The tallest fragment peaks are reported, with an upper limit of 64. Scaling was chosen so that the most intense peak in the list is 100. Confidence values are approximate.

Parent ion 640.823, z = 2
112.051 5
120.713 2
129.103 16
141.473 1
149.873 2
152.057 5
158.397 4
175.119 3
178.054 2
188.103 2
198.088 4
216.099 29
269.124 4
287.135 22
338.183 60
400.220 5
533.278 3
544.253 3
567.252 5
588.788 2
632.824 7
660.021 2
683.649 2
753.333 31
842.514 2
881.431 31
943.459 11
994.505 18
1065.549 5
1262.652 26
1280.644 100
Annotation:
175.119 → y1
188.103 → a2
198.088 → b2-H2O
216.099 → b2
269.124 → b3-H2O
287.135 → b3
338.183 → y2
400.220 → b4
533.278 → y8++
544.253 → internal KWND
567.252 → y4
753.333 → y5
881.431 → y6
943.459 → b8
994.505 → y7
1065.549 → y8
1280.644 → prec
Match: NTAIKWNDYR, probability 99%
Mods: none; Backbone bonds with an ion: 7 of 9; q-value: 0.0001; Species: Escherichia coli; Observed mass: 1279.631 Da

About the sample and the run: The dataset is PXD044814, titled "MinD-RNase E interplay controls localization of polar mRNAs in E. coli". The sample was taken from Escherichia coli. Digest: trypsin. Note that the instrument was Q Exactive Plus. These are deconvoluted peaks, so an ion of higher charge, the precursor included, can appear at its 1+ m/z.